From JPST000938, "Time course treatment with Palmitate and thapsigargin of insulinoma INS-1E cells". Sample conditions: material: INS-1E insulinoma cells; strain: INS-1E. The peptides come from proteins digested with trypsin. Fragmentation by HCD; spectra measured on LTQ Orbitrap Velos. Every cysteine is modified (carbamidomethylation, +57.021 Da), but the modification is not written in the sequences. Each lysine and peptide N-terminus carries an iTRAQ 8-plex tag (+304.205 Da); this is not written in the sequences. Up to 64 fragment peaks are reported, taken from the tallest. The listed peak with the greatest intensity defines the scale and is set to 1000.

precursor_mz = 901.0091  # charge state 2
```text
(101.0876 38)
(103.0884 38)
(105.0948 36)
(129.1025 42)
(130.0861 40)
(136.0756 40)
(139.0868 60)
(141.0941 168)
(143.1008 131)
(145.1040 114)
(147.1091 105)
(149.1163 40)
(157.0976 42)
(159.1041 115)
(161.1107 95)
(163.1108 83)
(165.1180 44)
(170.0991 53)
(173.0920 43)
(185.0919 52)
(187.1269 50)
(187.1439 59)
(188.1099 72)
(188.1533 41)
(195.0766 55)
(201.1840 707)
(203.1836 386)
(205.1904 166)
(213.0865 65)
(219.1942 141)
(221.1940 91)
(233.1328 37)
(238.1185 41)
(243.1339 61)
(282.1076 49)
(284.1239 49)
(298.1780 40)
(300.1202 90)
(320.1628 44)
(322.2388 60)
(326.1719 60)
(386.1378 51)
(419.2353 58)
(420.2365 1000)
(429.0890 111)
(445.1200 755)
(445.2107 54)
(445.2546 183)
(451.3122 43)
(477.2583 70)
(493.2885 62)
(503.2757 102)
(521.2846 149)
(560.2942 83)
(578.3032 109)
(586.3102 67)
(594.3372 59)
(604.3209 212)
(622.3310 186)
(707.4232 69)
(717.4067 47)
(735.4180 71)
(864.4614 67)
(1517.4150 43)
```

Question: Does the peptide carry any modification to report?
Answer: The answer is no.

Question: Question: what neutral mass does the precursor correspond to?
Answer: The value is 1800.004 Da, the product of (m/z − 1.00728) and 2.

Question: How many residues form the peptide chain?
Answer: Its length is 11 residues.

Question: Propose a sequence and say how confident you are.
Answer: DTTLETALNSK
Confidence in the match: confident
Alternative assignments: -

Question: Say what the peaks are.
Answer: 420.2365 b1, 604.3209 b3-H2O, 622.3310 b3, 521.2846 b2, 503.2757 b2-H2O, 735.4180 b4, 707.4232 a4, 864.4614 b5, 493.2885 a2, 594.3372 a3, 717.4067 b4-H2O, 451.3122 y1

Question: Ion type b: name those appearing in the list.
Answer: b1, b2, b3, b4 and b5.

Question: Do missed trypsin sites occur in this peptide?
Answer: None present.